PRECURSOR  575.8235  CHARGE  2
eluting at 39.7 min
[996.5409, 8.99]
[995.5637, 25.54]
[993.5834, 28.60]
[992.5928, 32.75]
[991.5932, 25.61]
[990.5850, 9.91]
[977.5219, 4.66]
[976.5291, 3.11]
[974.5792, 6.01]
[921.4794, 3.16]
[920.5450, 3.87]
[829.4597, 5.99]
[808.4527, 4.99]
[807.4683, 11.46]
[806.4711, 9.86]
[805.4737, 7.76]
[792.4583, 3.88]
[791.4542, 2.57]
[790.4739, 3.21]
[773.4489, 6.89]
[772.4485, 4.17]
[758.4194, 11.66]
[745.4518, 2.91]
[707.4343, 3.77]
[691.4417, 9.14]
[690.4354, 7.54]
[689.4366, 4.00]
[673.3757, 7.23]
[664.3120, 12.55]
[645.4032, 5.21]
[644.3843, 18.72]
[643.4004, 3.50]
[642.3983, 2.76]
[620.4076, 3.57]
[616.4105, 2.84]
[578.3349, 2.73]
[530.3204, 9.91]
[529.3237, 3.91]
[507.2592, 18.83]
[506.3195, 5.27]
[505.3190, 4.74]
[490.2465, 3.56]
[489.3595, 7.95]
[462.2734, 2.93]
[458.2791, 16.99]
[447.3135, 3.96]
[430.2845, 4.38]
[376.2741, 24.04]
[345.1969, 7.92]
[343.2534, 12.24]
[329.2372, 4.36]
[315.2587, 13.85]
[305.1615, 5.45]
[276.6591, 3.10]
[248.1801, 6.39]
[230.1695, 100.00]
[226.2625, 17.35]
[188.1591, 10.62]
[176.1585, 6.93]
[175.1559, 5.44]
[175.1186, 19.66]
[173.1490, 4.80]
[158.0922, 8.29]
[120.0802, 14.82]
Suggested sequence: [+229.1629]-LSVDNAFR
Chance of being right: 98%
Chemical formula: C48[13C]4H84N13[15N]O15 | Error: -1.8 ppm | Bonds covered: 6 of 7 | Protein: Microtubule-actin cross-linking factor 1, isoforms 1/2/3/4/5 (MACF1, Q9UPN3) | Position in protein: 2521-2528 | Species: Homo sapiens
Annotated peaks:
175.12: y1
343.25: b1
430.28: b2
644.38: b4
758.42: b5
829.46: b6
976.53: b7
158.09: y1-NH3
305.16: y2-NH3
315.26: a1
120.08: imm. F
230.17: tag ion

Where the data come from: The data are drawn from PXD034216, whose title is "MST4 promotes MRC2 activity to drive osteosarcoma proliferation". The sample was obtained from Homo sapiens. Sample conditions: strain: SaOS-2; material: osteosarcoma cells; tmt mix: MST4 overexpression and empty vector control, three replicates each. The digestion used trypsin. Spectra were recorded on Orbitrap Fusion using HCD fragmentation.